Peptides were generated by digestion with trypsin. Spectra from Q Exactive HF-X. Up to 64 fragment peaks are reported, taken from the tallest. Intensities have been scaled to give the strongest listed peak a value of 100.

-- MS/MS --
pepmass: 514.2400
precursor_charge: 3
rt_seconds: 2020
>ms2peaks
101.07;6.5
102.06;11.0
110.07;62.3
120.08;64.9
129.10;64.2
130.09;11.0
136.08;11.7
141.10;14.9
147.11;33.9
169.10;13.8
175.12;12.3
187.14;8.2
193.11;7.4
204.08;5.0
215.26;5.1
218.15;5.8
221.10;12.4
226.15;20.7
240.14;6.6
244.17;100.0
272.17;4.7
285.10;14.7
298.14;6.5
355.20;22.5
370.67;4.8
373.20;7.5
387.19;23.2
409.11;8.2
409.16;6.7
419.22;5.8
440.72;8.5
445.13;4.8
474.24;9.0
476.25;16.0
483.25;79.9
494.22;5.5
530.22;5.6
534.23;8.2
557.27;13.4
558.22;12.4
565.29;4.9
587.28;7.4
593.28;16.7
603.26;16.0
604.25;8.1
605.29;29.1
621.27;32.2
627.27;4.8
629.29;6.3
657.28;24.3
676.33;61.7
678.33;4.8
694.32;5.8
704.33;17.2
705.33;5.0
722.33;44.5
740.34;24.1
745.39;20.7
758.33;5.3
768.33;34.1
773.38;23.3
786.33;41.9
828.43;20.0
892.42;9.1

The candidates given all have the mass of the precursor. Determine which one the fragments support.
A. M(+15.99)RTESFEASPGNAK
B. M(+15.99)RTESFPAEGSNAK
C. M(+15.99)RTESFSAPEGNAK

Chosen: B (M(+15.99)RTESFPAEGSNAK). Matched ions (b and y): 7 for A, 11 for B and 7 for C.

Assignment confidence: very strong, 99%
Peak identities: [(147.11, "y1"), (218.15, "y2"), (419.22, "y4"), (476.25, "y5"), (605.29, "y6"), (676.33, "y7"), (773.38, "y8"), (387.19, "y8(2+)"), (534.23, "b4"), (621.27, "b5"), (768.33, "b6"), (129.10, "y1-H2O"), (130.09, "y1-NH3"), (587.28, "y6-H2O"), (557.27, "b5-CH4SO"), (603.26, "b5-H2O"), (704.33, "b6-CH4SO"), (740.34, "a6"), (298.14, "internal-PAE"), (102.06, "immonium E"), (120.08, "immonium F")]